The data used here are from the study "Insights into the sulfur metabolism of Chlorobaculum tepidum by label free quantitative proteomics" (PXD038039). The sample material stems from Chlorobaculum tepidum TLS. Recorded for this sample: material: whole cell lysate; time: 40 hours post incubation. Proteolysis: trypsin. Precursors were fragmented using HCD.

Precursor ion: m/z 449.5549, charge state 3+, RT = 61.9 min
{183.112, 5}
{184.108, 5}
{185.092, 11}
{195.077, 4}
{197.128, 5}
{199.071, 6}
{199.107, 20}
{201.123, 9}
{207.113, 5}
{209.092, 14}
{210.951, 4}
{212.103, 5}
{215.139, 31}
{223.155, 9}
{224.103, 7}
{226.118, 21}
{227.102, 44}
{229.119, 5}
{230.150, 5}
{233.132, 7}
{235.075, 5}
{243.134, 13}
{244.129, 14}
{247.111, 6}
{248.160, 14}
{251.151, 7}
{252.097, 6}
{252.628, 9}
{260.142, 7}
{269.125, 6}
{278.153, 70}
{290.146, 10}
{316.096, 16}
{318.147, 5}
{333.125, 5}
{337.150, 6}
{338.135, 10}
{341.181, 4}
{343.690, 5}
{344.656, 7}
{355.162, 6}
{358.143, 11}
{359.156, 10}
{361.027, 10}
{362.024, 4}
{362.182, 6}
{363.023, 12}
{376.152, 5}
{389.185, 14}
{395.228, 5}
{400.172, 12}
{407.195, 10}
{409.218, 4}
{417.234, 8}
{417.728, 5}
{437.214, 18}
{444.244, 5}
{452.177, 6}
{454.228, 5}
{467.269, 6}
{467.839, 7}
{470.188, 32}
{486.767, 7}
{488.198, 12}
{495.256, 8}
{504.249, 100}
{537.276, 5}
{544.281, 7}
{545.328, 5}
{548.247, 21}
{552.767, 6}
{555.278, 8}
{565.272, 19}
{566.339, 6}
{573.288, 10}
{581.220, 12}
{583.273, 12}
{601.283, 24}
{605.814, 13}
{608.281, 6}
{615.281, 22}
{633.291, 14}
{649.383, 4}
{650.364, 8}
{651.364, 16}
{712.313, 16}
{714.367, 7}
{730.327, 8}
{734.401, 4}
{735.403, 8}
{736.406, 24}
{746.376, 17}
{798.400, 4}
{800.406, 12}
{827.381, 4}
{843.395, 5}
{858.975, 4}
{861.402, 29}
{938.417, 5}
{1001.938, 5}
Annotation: y2 (278.153) | y3 (407.195) | y4 (504.249) | y4^2 (252.628) | y5 (633.291) | y6 (746.376) | y7 (861.402) | y8^2 (495.256) | y9^2 (552.767) | b2 (243.134) | b5 (601.283) | b6 (714.367) | y2-H2O (260.142) | y3-H2O (389.185) | y5-H2O (615.281) | y10-H2O^2 (608.281) | b5-H2O (583.273) | a2 (215.139) | a5 (573.288) | int(PEM) (358.143) | int(DKD) (359.156) | int(EDKD) (488.198)
ID: IEDKDIEPEMK
How sure: 99%
Alternatives: none
Modified residues: none | Formula: C57H95N13O22S | Matched intensity: 39% | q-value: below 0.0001 | Taxon: Chlorobaculum tepidum | Observed mass: 1345.643 Da | Order not shown by the fragments: I1-E2, M10-K11